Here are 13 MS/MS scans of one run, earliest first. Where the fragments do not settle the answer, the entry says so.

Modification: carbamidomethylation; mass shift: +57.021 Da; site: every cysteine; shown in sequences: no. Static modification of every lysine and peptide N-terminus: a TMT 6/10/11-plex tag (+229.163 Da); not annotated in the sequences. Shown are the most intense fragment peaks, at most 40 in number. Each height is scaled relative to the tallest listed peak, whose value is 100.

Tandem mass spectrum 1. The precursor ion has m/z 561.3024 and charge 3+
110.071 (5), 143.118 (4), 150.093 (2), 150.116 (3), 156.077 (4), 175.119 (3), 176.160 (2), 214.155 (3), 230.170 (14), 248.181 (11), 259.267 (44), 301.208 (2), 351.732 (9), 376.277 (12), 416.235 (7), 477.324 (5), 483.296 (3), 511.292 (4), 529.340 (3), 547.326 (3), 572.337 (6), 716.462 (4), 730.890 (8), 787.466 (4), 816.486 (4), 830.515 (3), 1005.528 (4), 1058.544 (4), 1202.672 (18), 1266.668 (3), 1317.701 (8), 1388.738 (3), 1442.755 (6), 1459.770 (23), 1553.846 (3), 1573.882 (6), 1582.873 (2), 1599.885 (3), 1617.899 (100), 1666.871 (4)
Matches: {"AN[Deamidated]GSVGGEM[Oxidation]TKR": 0.25, "other": 0.75}
Peak identities: y1 at 175.12 | whole tag at 230.17 | b1 at 301.21 | b2 at 416.24 | y4-CH4SO at 716.46 | y7-H2O at 1005.53 | y10-CH4SO at 1202.67 | y10 at 1266.67 | y11-CH4SO at 1317.70

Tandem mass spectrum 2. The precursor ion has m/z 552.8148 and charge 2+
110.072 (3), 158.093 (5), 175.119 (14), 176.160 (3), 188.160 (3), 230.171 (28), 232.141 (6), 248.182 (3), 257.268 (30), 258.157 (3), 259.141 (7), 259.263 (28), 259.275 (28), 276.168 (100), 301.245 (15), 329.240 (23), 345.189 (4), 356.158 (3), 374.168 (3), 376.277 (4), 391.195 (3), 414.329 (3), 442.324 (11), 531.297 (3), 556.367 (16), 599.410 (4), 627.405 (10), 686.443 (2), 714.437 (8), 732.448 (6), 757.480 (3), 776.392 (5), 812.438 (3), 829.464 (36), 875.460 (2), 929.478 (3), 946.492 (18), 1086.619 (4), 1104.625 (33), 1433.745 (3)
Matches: {"VINASN[Deamidated]TR": 0.99}
Calculated monoisotopic mass: 1103.6138 Da; Taxon: Bacillus subtilis
Peak identities: y1-NH3 at 158.09 | y1 at 175.12 | whole tag at 230.17 | y2-H2O at 258.16 | y2-NH3 at 259.14 | y2 at 276.17 | a1 at 301.25 | b1 at 329.24 | y3-NH3 at 374.17 | y3 at 391.20 | a2 at 414.33 | b2 at 442.32 | b3 at 556.37 | a4 at 599.41 | b4 at 627.41 | a5 at 686.44 | b5 at 714.44 | y7 at 776.39 | b6-NH3 at 812.44 | b6 at 829.46 | precursor at 1104.63

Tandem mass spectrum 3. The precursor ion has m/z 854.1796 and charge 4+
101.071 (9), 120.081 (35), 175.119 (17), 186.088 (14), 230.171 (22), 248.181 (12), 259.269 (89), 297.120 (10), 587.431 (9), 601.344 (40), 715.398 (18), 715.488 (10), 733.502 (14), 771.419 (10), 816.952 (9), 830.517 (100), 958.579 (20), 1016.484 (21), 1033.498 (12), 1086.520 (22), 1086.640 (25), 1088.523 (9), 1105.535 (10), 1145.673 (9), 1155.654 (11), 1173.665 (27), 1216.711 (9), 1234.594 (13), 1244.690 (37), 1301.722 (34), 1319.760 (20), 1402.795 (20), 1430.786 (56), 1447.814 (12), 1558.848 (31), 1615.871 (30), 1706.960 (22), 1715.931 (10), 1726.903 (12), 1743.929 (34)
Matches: {"KQN[Deamidated]QQSASGQGQFGTEFASETNVQQVR": 0.85, "other": 0.15}
Calculated monoisotopic mass: 3412.7013 Da; Taxon: Bacillus subtilis
Peak identities: Q immonium at 101.07 | F immonium at 120.08 | y1 at 175.12 | whole tag at 230.17 | b1 at 587.43 | b2 at 715.49 | b3 at 830.52 | b4 at 958.58 | b5 at 1086.64 | a6 at 1145.67 | b6-H2O at 1155.65 | b6 at 1173.67

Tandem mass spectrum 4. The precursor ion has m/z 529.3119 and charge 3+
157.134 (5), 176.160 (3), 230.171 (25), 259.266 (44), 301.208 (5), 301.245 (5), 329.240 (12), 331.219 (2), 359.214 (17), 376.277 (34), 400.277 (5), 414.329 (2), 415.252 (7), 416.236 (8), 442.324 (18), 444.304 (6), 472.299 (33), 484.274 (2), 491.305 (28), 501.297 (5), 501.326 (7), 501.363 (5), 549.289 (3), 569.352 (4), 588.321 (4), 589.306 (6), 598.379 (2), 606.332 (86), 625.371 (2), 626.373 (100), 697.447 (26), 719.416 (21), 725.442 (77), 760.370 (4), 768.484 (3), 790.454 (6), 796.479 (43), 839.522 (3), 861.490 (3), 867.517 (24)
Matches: {"ELPGVAALN[Deamidated]DK": 0.99}
Calculated monoisotopic mass: 1584.9129 Da; Taxon: Bacillus subtilis
Peak identities: whole tag at 230.17 | a1 at 331.22 | b1 at 359.21 | y1 at 376.28 | a2 at 444.30 | b2 at 472.30 | y2 at 491.31 | b3 at 569.35 | y3-H2O at 588.32 | y3-NH3 at 589.31 | a4 at 598.38 | y3 at 606.33 | b4 at 626.37 | a5 at 697.45 | y4 at 719.42 | b5 at 725.44 | a6 at 768.48 | y5 at 790.45 | b6 at 796.48 | a7 at 839.52 | y6 at 861.49 | b7 at 867.52

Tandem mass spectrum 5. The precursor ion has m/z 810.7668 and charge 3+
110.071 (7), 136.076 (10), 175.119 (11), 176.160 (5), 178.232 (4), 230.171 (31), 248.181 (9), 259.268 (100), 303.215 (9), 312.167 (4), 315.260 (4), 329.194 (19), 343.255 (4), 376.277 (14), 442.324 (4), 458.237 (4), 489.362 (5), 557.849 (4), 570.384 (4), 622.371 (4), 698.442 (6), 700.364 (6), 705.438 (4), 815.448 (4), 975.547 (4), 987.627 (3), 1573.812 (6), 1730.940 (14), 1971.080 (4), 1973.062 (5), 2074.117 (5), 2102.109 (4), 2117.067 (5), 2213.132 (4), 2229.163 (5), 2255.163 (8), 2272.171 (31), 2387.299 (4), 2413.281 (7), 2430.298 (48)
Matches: {"KISAETYAAVTDIEEPGR plus a sodium ion in place of a proton (+21.982 Da), site not determined": 0.40, "other": 0.60}
Peak identities: Y immonium at 136.08 | y1 at 175.12 | whole tag at 230.17 | y3-NH3 at 312.17 | y3 at 329.19 | y4 at 458.24 | y6 at 700.36 | b5 at 987.63 | b12 at 1730.94 | b14 at 1973.06 | a15 at 2074.12 | b15 at 2102.11 | precursor at 2430.30

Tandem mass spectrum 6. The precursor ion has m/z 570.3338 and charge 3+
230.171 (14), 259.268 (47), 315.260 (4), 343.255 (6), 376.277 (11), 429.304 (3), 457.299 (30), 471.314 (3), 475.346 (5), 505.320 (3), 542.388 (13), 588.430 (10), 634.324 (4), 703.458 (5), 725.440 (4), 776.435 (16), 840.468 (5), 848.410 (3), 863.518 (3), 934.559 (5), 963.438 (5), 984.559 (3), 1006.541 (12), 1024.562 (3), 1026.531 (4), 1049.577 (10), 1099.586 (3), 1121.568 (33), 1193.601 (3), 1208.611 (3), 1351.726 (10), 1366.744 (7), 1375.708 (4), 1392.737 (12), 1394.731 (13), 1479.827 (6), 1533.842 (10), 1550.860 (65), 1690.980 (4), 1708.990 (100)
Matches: {"LNIIGEDDIVK with a sodium ion in place of a proton (+21.982 Da) (unlocalised)": 0.90}
Taxon: Bacillus subtilis
Peak identities: whole tag at 230.17 | a1 at 315.26 | b1 at 343.26 | y1 at 376.28 | a2 at 429.30 | b2 at 457.30 | y2 at 475.35 | a3 at 542.39 | y3 at 588.43 | y4 at 703.46 | y5 at 840.47 | b7 at 1006.54 | y7 at 1026.53 | b8 at 1121.57 | y10 at 1366.74 | precursor at 1708.99

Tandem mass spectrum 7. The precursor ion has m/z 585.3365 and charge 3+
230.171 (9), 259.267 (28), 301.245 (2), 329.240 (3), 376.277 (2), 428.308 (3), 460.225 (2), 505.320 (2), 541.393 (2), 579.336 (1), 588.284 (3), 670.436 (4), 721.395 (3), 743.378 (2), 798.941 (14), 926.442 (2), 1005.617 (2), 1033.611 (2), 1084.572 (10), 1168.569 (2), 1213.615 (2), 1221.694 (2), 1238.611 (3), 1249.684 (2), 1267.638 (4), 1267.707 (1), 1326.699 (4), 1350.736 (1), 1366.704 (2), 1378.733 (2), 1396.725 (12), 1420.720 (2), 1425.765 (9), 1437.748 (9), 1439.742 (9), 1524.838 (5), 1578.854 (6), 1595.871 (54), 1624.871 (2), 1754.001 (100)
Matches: {"VVIELVESEEK with a sodium ion in place of a proton (+21.982 Da) (unlocalised)": 0.90}
Taxon: Bacillus subtilis
Peak identities: whole tag at 230.17 | a1 at 301.25 | b1 at 329.24 | y1 at 376.28 | b2 at 428.31 | y2 at 505.32 | b3 at 541.39 | precursor-H2O 3+ at 579.34 | b4 at 670.44 | y4 at 721.40 | a7 at 1005.62 | b7 at 1033.61 | y7 at 1084.57 | y8 at 1213.62 | a9 at 1221.69 | b9 at 1249.68 | y9 at 1326.70 | a10 at 1350.74 | b10 at 1378.73 | y10 at 1425.77 | precursor at 1754.00

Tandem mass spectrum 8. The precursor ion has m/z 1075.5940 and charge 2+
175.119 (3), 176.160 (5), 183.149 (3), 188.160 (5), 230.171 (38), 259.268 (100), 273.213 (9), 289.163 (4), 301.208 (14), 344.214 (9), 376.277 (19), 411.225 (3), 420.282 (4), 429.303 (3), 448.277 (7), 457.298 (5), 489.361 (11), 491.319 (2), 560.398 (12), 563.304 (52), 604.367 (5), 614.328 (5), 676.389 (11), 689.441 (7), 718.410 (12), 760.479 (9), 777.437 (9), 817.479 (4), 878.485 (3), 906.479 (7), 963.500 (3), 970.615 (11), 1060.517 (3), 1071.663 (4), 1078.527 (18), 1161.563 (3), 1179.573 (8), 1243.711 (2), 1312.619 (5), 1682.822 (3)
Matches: {"AFDLTEGDTPIAEALK via the M+1 peak": 0.99}
Calculated monoisotopic mass: 2148.1720 Da; Taxon: Bacillus subtilis
Peak identities: whole tag at 230.17 | a1 at 273.21 | b1 at 301.21 | y1 at 376.28 | PIAE internal at 411.23 | a2 at 420.28 | b2 at 448.28 | y2 at 489.36 | y3 at 560.40 | b3 at 563.30 | b4 at 676.39 | y4 at 689.44 | y5 at 760.48 | b5 at 777.44 | a6 at 878.49 | b6 at 906.48 | b7 at 963.50 | y7 at 970.62 | b8-H2O at 1060.52 | y8 at 1071.66 | b8 at 1078.53 | b9-H2O at 1161.56 | b9 at 1179.57 | y10 at 1243.71

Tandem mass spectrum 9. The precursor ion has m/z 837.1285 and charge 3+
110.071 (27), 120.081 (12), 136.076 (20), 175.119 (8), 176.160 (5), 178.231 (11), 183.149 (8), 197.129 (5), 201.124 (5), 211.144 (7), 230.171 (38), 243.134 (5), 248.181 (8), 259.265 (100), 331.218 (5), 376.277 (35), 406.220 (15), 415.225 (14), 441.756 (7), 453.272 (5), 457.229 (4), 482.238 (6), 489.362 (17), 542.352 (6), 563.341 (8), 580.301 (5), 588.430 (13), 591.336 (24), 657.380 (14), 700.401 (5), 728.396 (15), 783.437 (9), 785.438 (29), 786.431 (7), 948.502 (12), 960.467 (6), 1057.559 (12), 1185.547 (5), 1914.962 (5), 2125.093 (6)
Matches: {"AQLN[Deamidated]QYM[Oxidation]QLIENDIVLK via the M+1 peak": 0.55, "AQLN[Deamidated]QYM[Oxidation]QLIEN[Deamidated]DIVLK": 0.25, "AQLN[Deamidated]QYM[Oxidation]Q[Deamidated]LIENDIVLK": 0.10}
Taxon: Bacillus subtilis
Peak identities (top candidate): Y immonium at 136.08 | whole tag at 230.17 | y1 at 376.28 | y2 at 489.36 | b3 at 542.35 | y3 at 588.43 | b4 at 657.38 | b5 at 785.44 | b6 at 948.50

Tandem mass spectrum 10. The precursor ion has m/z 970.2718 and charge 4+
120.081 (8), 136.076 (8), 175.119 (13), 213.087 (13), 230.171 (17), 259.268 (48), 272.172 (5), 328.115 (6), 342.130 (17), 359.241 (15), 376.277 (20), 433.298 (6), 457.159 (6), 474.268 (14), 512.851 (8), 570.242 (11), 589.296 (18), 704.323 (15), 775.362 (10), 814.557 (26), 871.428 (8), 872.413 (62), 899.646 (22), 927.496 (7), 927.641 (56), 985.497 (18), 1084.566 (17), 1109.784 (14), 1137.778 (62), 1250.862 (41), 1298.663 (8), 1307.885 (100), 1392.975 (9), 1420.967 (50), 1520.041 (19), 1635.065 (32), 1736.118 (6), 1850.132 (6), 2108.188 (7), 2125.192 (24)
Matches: {"KLNIPIIGIVDTNCDPDEIDVVIPAN[Deamidated]DDAIR via the M+1 peak": 0.80, "KLNIPIIGIVDTN[Deamidated]CDPDEIDVVIPAN[Deamidated]DDAIR": 0.05}
Taxon: Bacillus subtilis
Peak identities (top candidate): y1 at 175.12 | DP internal at 213.09 | whole tag at 230.17 | DPD internal at 328.12 | PDE internal at 342.13 | y3 at 359.24 | DPDE internal at 457.16 | y4 at 474.27 | b5 2+ at 512.85 | PDEID internal at 570.24 | y5 at 589.30 | y6 at 704.32 | y7 at 775.36 | b3 at 814.56 | y8 at 872.41 | a4 at 899.65 | b4 at 927.64 | y9 at 985.50 | y10 at 1084.57 | a6 at 1109.78 | b6 at 1137.78 | b7 at 1250.86 | y12 at 1298.66 | b8 at 1307.89 | a9 at 1392.98 | b9 at 1420.97 | b10 at 1520.04 | b11 at 1635.07 | b12 at 1736.12 | b15-NH3 at 2108.19

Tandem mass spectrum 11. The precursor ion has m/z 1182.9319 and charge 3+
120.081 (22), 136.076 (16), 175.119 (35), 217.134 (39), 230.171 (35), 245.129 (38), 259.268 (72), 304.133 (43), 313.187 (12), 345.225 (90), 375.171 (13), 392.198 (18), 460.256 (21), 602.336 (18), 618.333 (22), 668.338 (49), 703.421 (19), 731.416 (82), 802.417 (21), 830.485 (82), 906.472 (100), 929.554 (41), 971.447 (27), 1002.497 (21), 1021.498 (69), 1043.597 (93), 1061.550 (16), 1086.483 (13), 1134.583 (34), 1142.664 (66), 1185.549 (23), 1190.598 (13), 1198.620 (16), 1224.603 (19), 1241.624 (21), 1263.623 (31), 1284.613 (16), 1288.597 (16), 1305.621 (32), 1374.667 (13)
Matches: {"TETGLVVNVPFFVNEGDTLVVN[Deamidated]TSDGSYVSR via the M+1 peak": 0.70, "TETGLVVNVPFFVN[Deamidated]EGDTLVVN[Deamidated]TSDGSYVSR": 0.20, "other": 0.10}
Taxon: Bacillus subtilis
Peak identities (top candidate): F immonium at 120.08 | Y immonium at 136.08 | y1 at 175.12 | whole tag at 230.17 | y2-NH3 at 245.13 | VVN internal at 313.19 | PFF internal at 392.20 | b4 at 618.33 | y6 at 668.34 | a5 at 703.42 | b5 at 731.42 | b6 at 830.49 | b7 at 929.55 | y9 at 971.45 | b8 at 1043.60 | y10 at 1086.48 | b9 at 1142.66 | y11 at 1185.55 | y12 at 1284.61

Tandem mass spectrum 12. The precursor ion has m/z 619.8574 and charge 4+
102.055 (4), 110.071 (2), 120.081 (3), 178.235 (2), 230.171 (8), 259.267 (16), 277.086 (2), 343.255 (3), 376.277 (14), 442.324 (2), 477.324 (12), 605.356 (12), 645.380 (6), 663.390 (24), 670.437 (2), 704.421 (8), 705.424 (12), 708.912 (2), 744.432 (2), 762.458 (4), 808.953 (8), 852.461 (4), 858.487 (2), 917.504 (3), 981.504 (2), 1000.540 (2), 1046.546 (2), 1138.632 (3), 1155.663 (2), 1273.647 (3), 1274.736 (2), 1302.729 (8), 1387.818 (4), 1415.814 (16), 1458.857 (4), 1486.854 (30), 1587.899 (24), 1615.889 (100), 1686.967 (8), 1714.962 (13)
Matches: {"IVVQ[Deamidated]AEREFLAEVVGETK": 0.95}
Calculated monoisotopic mass: 2475.3990 Da; Taxon: Bacillus subtilis
Peak identities: E immonium at 102.06 | F immonium at 120.08 | whole tag at 230.17 | b1 at 343.26 | y1 at 376.28 | b2 at 442.32 | y2 at 477.32 | y4-H2O at 645.38 | y4 at 663.39 | b4 at 670.44 | y5 at 762.46 | b8-NH3 at 1138.63 | b8 at 1155.66 | a9 at 1274.74 | b9 at 1302.73 | a10 at 1387.82 | b10 at 1415.81 | a11 at 1458.86 | b11 at 1486.85 | a12 at 1587.90 | b12 at 1615.89 | a13 at 1686.97 | b13 at 1714.96

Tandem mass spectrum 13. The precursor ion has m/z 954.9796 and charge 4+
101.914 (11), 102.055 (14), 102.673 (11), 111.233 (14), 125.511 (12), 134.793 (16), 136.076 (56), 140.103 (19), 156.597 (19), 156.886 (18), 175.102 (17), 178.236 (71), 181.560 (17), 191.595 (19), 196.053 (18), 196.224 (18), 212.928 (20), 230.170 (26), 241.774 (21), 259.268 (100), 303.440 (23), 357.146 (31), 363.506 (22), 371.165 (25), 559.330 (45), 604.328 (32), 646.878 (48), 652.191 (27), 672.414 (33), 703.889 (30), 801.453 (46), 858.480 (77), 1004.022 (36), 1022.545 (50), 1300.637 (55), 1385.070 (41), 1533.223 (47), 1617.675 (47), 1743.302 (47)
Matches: {"TVEIEGYYDINVWYSYADN[Deamidated]TKTEVVTER": 0.35, "other": 0.65}
Peak identities: E immonium at 102.06 | Y immonium at 136.08 | whole tag at 230.17 | b3 at 559.33 | b4 at 672.41 | y10 2+ at 703.89 | b5 at 801.45 | b6 at 858.48

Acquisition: Sampled organism(s): Bacillus subtilis PY79. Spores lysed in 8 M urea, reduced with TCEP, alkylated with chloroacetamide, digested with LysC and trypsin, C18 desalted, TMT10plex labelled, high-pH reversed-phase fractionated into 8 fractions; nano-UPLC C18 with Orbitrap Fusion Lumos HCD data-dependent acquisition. Sample details: strain: PY79; material: mature spores; extract: high pH reversed-phase peptide fraction; fraction: 3. Digest: trypsin.